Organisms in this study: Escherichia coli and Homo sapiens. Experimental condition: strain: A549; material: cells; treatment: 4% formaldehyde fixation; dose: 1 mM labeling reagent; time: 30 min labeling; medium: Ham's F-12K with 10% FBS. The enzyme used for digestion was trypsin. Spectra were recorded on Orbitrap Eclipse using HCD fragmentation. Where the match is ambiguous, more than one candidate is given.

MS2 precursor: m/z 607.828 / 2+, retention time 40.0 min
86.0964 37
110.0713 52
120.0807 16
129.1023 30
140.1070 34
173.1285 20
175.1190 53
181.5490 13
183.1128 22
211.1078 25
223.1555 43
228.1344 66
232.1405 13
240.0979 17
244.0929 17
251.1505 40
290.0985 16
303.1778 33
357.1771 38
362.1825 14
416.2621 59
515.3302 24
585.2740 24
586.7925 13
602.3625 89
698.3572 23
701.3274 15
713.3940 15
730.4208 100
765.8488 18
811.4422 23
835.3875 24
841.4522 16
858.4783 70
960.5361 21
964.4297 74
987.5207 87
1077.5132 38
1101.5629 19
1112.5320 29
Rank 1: LNEQQSVLQR
ID confidence: 99%
Modifications: none; Intensity explained: 54%; Cleavages seen: 9 of 9; Organism: Homo sapiens; Residues whose order the peaks leave open: none
Ion assignments: 730.4208 = y6 | 602.3625 = y5 | 987.5207 = y8 | 858.4783 = y7 | 228.1344 = b2 | 416.2621 = y3 | 175.1190 = y1 | 357.1771 = b3 | 86.0964 = imm L/I | 303.1778 = y2 | 211.1078 = b2-NH3 | 515.3302 = y4 | 1101.5629 = y9 | 244.0929 = NE internal | 841.4522 = y7-NH3 | 713.3940 = y6-NH3